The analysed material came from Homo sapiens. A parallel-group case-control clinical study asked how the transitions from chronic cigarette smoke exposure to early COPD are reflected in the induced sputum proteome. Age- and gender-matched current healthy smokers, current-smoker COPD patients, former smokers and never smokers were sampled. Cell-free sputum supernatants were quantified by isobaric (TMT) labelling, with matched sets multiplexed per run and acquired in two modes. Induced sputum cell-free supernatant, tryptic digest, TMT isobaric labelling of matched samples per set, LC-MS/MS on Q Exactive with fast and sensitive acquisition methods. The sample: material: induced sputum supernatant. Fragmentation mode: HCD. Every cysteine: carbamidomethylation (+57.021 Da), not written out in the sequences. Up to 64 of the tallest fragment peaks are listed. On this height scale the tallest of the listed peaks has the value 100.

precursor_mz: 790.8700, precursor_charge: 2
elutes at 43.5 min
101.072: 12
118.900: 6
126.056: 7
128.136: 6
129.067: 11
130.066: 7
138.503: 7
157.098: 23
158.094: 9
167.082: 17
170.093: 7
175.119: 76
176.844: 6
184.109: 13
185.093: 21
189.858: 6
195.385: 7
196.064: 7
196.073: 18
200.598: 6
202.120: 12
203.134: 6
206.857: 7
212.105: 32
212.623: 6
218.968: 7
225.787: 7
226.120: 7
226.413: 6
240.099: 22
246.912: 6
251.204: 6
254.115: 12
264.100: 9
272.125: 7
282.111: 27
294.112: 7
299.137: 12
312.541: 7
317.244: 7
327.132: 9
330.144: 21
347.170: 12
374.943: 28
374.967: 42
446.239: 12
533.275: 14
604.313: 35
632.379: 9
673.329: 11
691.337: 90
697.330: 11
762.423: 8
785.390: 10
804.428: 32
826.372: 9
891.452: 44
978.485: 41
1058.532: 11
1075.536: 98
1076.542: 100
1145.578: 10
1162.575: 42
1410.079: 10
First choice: (+42.01)-M(+15.99)TQSPSSLSASVGDR
Conf.: 90%
Formula: C62H105N19O27S | Theoretical neutral mass: 1579.7148 Da | Bond coverage: 11 of 14 | Order not fixed by the main ion series: M1-Q3, G13-D14
Fragment ions: immonium Q = 101.072; int VG = 157.098; y1-NH3 = 158.094; int SP-H2O = 167.082; y1 = 175.119; int SP = 185.093; int SPS-H2O = 254.115; int SPS = 272.125; y3-NH3 = 330.144; y3 = 347.170; y4 = 446.239; y5 = 533.275; y6 = 604.313; y7-H2O = 673.329; y7 = 691.337; y8 = 804.428; y9 = 891.452; y10 = 978.485; y11 = 1075.536; y11 iso1 = 1076.542; y12 = 1162.575